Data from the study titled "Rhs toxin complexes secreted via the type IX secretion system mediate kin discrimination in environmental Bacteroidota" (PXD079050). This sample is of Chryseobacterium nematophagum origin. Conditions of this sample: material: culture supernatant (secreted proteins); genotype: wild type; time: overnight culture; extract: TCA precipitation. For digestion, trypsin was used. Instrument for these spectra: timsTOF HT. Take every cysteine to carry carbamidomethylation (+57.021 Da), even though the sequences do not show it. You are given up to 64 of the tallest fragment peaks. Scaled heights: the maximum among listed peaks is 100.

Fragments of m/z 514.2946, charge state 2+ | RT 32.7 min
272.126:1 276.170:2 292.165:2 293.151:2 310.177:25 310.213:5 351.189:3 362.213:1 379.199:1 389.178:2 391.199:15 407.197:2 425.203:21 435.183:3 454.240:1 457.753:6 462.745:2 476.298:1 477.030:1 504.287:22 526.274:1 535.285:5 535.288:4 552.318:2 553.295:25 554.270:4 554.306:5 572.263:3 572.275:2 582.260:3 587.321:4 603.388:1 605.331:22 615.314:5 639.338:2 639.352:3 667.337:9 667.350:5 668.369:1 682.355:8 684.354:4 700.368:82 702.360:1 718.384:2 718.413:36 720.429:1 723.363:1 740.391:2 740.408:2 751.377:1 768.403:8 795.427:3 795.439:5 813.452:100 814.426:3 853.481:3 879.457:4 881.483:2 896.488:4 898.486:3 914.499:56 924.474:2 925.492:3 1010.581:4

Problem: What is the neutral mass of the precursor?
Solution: The value is 1026.575 Da, the product of (m/z − 1.00728) and 2.

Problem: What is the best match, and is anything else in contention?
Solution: LTLFKDYK
Est. probability: 99%

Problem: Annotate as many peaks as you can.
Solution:
310.177: y2
425.203: y3
553.295: y4
700.368: y5
813.452: y6
914.499: y7
457.753: y7^2
603.388: b5
718.413: b6
881.483: b7
292.165: y2-18
293.151: y2-17
407.197: y3-18
535.288: y4-18
682.355: y5-18
795.439: y6-18
896.488: y7-18
310.213: b3-18
853.481: a7
276.170: internal FK
391.199: internal FKD